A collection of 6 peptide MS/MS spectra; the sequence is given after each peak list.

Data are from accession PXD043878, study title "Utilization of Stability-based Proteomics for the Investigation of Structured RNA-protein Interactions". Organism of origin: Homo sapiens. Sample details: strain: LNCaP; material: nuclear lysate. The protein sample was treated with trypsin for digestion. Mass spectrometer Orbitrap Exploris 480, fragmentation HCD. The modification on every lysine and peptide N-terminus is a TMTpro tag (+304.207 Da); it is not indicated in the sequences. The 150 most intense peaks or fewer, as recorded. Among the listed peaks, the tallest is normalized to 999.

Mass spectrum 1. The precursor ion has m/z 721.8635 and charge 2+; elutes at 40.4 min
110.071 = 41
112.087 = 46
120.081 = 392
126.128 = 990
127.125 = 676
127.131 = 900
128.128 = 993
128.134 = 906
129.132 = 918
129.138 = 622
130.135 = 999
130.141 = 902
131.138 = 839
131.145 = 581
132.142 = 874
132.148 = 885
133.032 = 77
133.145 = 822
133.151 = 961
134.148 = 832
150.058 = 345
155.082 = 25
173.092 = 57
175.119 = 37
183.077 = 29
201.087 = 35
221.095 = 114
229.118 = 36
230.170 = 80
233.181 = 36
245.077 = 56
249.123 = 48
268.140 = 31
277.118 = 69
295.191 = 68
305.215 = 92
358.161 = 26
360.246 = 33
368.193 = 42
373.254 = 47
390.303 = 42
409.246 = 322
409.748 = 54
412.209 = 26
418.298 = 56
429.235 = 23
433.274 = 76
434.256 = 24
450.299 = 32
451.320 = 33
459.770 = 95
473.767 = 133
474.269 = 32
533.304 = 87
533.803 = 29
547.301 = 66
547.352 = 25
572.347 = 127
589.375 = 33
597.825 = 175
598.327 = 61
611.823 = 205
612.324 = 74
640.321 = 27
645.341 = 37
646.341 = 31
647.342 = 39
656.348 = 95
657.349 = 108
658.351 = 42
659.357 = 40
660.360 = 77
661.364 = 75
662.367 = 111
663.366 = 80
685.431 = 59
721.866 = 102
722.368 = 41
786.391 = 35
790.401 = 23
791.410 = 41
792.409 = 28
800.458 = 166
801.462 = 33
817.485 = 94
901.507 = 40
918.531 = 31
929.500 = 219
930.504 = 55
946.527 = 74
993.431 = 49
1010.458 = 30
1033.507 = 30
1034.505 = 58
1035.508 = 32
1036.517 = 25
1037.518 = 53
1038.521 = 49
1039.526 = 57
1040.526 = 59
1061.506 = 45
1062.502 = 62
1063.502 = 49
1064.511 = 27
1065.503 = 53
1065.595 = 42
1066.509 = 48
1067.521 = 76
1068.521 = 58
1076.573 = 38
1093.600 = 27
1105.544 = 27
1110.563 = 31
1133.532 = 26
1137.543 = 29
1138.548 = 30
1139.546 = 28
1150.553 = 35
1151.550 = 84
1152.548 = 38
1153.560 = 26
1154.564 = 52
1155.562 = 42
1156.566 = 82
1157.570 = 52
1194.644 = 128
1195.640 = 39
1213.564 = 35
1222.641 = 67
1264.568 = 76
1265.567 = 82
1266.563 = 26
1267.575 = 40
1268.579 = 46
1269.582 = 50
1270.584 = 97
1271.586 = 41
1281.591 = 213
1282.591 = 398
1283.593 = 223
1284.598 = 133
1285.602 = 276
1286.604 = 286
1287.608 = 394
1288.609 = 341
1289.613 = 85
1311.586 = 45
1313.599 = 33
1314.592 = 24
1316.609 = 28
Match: QRIDEFEAM (very strong)
Modified residues: only the fixed ones
Bond coverage: 7 of 8
Taxon: Homo sapiens
Observed mass: 1441.712 Da
Ion assignments: 112.087 immonium R-NH3; 120.081 immonium F; 126.128 reporter ion; 127.125 reporter ion; 127.131 reporter ion; 128.128 reporter ion; 128.134 reporter ion; 129.132 reporter ion; 129.138 reporter ion; 130.135 reporter ion; 130.141 reporter ion; 131.138 reporter ion; 131.145 reporter ion; 132.142 reporter ion; 132.148 reporter ion; 133.145 reporter ion; 133.151 reporter ion; 134.148 reporter ion; 150.058 y1; 221.095 y2; 305.215 cleaved tag; 358.161 int. IDE; 409.246 b4++; 409.748 b4++ isotope; 433.274 b1; 473.767 b5++; 474.269 b5++ isotope; 547.301 b6++; 572.347 b2-NH3; 589.375 b2; 611.823 b7++; 612.324 b7++ isotope; 647.342 b8++; 685.431 b3-NH3; 721.866 precursor++; 722.368 precursor++ isotope; 800.458 b4-NH3; 801.462 b4-NH3 isotope; 817.485 b4; 918.531 a5; 929.500 b5-NH3; 930.504 b5-NH3 isotope; 946.527 b5; 993.431 y8-NH3; 1010.458 y8; 1065.595 a6; 1076.573 b6-NH3; 1093.600 b6; 1194.644 a7; 1195.640 a7 isotope; 1222.641 b7

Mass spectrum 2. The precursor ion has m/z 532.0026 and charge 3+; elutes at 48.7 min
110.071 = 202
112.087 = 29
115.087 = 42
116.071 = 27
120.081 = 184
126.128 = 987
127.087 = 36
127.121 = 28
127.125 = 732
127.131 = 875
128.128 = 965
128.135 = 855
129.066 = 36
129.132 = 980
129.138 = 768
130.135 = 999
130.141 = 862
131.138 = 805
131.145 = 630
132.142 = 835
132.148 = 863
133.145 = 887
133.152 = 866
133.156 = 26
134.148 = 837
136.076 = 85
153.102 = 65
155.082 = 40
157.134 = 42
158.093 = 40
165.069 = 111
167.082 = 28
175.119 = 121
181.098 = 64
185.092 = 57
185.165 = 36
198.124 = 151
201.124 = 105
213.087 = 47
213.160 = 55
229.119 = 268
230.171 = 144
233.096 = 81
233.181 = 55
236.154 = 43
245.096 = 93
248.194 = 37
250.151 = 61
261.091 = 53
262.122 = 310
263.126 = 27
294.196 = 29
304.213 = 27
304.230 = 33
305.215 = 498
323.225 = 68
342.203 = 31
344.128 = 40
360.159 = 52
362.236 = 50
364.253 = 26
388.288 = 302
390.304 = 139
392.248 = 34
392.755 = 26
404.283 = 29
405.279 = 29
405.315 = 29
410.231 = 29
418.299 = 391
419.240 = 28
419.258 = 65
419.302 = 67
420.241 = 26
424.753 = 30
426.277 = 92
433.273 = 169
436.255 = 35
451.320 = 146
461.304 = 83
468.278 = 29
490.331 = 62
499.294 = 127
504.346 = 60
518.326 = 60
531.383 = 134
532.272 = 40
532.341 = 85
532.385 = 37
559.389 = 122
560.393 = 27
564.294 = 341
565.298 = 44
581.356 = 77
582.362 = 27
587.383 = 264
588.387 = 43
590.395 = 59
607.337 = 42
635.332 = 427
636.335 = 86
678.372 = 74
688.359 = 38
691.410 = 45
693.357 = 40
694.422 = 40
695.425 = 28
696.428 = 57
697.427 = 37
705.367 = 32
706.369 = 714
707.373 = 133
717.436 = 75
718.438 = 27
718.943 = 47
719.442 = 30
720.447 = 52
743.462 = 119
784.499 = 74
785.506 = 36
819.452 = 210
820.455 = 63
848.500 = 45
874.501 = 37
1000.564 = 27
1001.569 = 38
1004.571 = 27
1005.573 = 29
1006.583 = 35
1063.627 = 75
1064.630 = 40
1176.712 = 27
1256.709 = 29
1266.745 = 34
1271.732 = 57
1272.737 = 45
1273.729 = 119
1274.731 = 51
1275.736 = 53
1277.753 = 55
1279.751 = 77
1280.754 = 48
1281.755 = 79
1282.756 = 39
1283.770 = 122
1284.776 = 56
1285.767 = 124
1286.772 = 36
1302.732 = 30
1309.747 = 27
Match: LLPDMLRK (strong)
Modified residues: only the fixed ones
Bond coverage: 6 of 7
Observed mass: 1592.986 Da
Ion assignments: 112.087 immonium R-NH3; 126.128 reporter ion; 127.121 reporter ion; 127.125 reporter ion; 127.131 reporter ion; 128.128 reporter ion; 128.135 reporter ion; 129.132 reporter ion; 129.138 reporter ion; 130.135 reporter ion; 130.141 reporter ion; 131.138 reporter ion; 131.145 reporter ion; 132.142 reporter ion; 132.148 reporter ion; 133.145 reporter ion; 133.152 reporter ion; 133.156 reporter ion; 134.148 reporter ion; 304.213 y2++; 305.215 cleaved tag; 390.304 a1; 418.299 b1; 419.302 b1 isotope; 426.277 y4++; 451.320 y1; 590.395 y2-NH3; 743.462 b4; 874.501 b5; 1063.627 y6; 1064.630 y6 isotope; 1176.712 y7

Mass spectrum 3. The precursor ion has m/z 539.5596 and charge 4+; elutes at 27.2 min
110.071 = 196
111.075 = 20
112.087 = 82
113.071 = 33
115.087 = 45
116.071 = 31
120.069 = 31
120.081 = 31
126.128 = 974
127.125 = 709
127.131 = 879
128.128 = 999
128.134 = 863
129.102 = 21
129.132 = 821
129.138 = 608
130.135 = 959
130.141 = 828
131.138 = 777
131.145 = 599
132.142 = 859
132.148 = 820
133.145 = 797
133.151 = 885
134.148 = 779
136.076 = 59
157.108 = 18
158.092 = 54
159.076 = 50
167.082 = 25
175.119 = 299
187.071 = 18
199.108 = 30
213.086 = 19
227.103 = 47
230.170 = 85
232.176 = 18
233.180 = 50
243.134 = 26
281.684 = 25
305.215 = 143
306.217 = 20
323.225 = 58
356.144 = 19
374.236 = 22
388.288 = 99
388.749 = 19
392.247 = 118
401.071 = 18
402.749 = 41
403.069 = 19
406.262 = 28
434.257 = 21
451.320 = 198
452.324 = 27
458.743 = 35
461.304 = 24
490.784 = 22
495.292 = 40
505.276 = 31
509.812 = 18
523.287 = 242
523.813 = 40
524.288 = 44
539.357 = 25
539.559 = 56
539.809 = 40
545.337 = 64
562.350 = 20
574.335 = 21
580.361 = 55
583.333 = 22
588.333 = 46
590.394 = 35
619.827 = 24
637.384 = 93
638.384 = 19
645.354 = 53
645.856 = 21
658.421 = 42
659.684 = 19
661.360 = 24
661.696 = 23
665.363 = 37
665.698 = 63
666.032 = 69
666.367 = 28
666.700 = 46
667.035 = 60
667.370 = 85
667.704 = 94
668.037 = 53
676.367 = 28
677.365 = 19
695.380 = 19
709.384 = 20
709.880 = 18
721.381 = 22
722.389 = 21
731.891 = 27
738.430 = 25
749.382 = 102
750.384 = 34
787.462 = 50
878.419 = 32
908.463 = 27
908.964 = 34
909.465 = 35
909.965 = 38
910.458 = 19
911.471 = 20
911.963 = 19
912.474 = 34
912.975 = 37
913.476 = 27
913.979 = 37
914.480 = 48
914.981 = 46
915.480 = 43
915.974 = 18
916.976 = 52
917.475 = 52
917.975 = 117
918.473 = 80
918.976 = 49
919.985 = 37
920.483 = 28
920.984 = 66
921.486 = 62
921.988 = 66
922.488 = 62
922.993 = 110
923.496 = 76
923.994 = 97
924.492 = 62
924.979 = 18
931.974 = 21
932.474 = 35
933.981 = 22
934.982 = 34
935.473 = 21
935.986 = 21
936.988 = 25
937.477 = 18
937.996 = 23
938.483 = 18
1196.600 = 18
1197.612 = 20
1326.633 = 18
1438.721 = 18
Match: TRLELEENQMKR (very strong)
Modified residues: only the fixed ones
Bond coverage: 9 of 11
Taxon: Homo sapiens
Observed mass: 2154.209 Da
Ion assignments: 112.087 immonium R-NH3; 126.128 reporter ion; 127.125 reporter ion; 127.131 reporter ion; 128.128 reporter ion; 128.134 reporter ion; 129.132 reporter ion; 129.138 reporter ion; 130.135 reporter ion; 130.141 reporter ion; 131.138 reporter ion; 131.145 reporter ion; 132.142 reporter ion; 132.148 reporter ion; 133.145 reporter ion; 133.151 reporter ion; 134.148 reporter ion; 157.108 y1-H2O; 158.092 y1-NH3; 175.119 y1; 281.684 b2++; 305.215 cleaved tag; 306.217 cleaved tag isotope; 402.749 b4++; 406.262 b1; 490.784 y5++; 523.813 b6++; 539.559 precursor++++; 539.809 precursor++++ isotope; 545.337 b2-NH3; 588.333 b7++; 590.394 y2-NH3; 619.827 y7++; 645.354 b8++; 645.856 b8++ isotope; 658.421 b3-NH3; 667.370 y8-H2O++; 676.367 y8++; 709.384 b9++; 709.880 b9++ isotope; 731.891 y9-H2O++; 787.462 b4-NH3

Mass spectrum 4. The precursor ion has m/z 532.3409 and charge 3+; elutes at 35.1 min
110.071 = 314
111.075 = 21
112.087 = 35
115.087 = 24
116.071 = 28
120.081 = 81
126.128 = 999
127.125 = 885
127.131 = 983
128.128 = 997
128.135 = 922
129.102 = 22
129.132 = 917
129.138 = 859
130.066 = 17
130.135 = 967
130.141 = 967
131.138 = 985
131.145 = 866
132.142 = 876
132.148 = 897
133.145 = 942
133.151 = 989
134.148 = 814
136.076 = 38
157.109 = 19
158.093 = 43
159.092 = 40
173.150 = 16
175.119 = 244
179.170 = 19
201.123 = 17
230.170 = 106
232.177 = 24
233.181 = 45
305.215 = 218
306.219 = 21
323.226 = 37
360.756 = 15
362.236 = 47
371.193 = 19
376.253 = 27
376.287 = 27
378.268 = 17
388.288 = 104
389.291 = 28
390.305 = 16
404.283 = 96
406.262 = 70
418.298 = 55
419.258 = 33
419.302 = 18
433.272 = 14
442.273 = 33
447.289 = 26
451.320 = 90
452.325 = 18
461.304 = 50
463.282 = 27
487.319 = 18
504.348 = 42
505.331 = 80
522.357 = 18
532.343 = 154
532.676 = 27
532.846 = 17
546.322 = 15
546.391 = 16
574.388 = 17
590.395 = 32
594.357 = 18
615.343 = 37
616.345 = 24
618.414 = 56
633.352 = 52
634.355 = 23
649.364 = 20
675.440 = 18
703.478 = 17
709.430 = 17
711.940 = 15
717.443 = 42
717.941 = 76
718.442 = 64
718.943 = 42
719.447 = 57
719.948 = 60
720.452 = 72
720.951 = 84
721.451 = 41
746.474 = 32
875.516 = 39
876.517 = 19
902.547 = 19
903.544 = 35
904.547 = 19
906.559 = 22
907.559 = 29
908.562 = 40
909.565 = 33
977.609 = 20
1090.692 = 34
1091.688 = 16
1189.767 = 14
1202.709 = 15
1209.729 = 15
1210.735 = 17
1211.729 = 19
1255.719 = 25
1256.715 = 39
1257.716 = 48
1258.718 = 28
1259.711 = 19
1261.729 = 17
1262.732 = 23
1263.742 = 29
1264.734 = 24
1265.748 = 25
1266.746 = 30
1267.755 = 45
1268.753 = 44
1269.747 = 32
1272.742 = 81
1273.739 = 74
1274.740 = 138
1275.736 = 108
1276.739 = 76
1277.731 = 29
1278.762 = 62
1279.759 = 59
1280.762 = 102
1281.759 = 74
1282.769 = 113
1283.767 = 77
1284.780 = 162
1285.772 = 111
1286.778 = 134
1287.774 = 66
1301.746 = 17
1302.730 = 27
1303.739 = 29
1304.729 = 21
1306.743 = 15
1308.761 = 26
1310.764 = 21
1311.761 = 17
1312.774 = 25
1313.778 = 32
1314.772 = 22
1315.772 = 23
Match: TVLQEIKR (very strong)
Modified residues: only the fixed ones
Bond coverage: 6 of 7
Taxon: Homo sapiens
Observed mass: 1594.001 Da
Ion assignments: 112.087 immonium R-NH3; 126.128 reporter ion; 127.125 reporter ion; 127.131 reporter ion; 128.128 reporter ion; 128.135 reporter ion; 129.132 reporter ion; 129.138 reporter ion; 130.135 reporter ion; 130.141 reporter ion; 131.138 reporter ion; 131.145 reporter ion; 132.142 reporter ion; 132.148 reporter ion; 133.145 reporter ion; 133.151 reporter ion; 134.148 reporter ion; 157.109 y1-H2O; 158.093 y1-NH3; 175.119 y1; 305.215 cleaved tag; 306.219 cleaved tag isotope; 360.756 y3++; 378.268 a1; 406.262 b1; 487.319 b2-H2O; 505.331 b2; 532.343 precursor+++; 532.676 precursor+++ isotope; 590.395 y2-NH3; 618.414 b3; 703.478 y3-NH3; 746.474 b4; 875.516 b5; 876.517 b5 isotope; 977.609 y5; 1090.692 y6; 1091.688 y6 isotope; 1189.767 y7

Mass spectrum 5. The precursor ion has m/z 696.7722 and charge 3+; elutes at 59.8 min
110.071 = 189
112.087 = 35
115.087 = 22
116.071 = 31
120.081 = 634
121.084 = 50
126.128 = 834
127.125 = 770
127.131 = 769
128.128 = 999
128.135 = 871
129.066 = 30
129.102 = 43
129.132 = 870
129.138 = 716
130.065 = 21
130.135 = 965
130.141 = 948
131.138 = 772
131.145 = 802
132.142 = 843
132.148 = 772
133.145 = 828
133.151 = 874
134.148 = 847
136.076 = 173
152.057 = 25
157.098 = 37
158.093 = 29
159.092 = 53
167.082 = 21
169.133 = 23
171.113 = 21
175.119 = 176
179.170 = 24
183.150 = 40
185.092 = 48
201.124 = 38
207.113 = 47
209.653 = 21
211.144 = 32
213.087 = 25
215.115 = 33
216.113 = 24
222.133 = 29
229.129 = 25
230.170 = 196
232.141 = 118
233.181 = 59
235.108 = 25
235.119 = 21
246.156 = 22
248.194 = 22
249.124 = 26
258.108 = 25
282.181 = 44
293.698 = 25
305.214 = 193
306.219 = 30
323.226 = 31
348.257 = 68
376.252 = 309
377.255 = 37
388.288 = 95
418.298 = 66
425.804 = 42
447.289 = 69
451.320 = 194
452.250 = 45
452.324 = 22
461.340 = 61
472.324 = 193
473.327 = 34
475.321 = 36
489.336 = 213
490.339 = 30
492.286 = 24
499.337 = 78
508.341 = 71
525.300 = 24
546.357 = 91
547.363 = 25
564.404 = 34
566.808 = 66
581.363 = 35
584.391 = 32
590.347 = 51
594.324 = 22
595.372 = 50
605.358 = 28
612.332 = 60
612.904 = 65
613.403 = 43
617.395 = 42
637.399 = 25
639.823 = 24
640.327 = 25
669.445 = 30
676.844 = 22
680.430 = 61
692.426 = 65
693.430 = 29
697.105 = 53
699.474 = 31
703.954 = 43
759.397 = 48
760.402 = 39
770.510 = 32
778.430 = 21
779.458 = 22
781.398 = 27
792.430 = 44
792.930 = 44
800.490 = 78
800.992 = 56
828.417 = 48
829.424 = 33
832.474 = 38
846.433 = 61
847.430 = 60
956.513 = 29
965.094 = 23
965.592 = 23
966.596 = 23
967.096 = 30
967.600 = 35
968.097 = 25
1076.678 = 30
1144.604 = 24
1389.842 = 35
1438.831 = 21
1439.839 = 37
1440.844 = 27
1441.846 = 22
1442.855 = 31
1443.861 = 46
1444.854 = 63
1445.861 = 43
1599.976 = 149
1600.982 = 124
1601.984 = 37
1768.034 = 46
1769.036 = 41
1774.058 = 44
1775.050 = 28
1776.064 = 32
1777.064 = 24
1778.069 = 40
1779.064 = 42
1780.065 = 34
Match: AIPLALEGKDLLAR (very strong)
Modified residues: only the fixed ones
Bond coverage: 8 of 13
Taxon: Homo sapiens
Observed mass: 2087.295 Da
Ion assignments: 112.087 immonium R-NH3; 126.128 reporter ion; 127.125 reporter ion; 127.131 reporter ion; 128.128 reporter ion; 128.135 reporter ion; 129.132 reporter ion; 129.138 reporter ion; 130.135 reporter ion; 130.141 reporter ion; 131.138 reporter ion; 131.145 reporter ion; 132.142 reporter ion; 132.148 reporter ion; 133.145 reporter ion; 133.151 reporter ion; 134.148 reporter ion; 158.093 y1-NH3; 175.119 y1; 229.129 y2-NH3; 246.156 y2; 282.181 int. PLA; 305.214 cleaved tag; 306.219 cleaved tag isotope; 348.257 a1; 376.252 b1; 377.255 b1 isotope; 461.340 a2; 472.324 y4; 473.327 y4 isotope; 489.336 b2; 490.339 b2 isotope; 605.358 int. GKD; 699.474 b4; 770.510 b5; 800.490 y12++; 800.992 y12++ isotope; 1076.678 y7; 1389.842 y10; 1599.976 y12; 1600.982 y12 isotope; 1601.984 y12 2nd isotope

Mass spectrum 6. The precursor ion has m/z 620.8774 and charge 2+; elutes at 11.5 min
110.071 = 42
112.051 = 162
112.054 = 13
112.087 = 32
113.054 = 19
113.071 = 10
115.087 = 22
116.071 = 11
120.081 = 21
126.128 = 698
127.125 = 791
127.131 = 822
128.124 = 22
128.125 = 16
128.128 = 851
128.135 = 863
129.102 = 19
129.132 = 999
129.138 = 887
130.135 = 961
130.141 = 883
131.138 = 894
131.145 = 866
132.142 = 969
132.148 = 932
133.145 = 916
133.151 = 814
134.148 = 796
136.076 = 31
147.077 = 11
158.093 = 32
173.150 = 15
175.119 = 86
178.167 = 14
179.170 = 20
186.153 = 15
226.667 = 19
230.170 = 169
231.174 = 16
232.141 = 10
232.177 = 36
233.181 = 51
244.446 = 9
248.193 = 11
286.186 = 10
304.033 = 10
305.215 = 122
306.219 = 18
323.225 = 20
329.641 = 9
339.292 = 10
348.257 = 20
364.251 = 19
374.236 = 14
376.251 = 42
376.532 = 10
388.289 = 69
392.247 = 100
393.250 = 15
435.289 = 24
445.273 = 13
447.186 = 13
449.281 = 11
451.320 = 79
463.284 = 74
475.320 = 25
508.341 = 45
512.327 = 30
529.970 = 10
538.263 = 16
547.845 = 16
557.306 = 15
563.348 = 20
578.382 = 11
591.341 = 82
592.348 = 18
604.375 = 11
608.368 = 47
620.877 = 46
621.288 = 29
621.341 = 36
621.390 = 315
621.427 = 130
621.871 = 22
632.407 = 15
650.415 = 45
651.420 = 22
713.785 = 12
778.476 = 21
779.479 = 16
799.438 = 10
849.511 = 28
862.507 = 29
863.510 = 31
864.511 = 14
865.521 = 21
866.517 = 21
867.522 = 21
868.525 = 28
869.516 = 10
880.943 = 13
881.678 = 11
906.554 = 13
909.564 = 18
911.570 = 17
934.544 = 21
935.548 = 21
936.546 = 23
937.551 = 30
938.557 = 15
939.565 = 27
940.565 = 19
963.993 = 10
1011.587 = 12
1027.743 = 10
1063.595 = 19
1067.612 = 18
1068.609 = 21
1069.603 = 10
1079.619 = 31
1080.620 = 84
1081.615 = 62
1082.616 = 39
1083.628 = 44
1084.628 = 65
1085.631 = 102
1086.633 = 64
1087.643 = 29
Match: SAGAAQK (strong)
Modified residues: only the fixed ones
Bond coverage: 4 of 6
Taxon: Homo sapiens
Observed mass: 1239.740 Da
Ion assignments: 126.128 reporter ion; 127.125 reporter ion; 127.131 reporter ion; 128.124 reporter ion; 128.125 reporter ion; 128.128 reporter ion; 128.135 reporter ion; 129.132 reporter ion; 129.138 reporter ion; 130.135 reporter ion; 130.141 reporter ion; 131.138 reporter ion; 131.145 reporter ion; 132.142 reporter ion; 132.148 reporter ion; 133.145 reporter ion; 133.151 reporter ion; 134.148 reporter ion; 305.215 cleaved tag; 306.219 cleaved tag isotope; 364.251 a1; 392.247 b1; 393.250 b1 isotope; 435.289 a2; 445.273 b2-H2O; 451.320 y1; 463.284 b2; 563.348 a4; 591.341 b4; 592.348 b4 isotope; 620.877 precursor++; 632.407 y3-H2O; 650.415 y3; 651.420 y3 isotope; 778.476 y5; 779.479 y5 isotope; 849.511 y6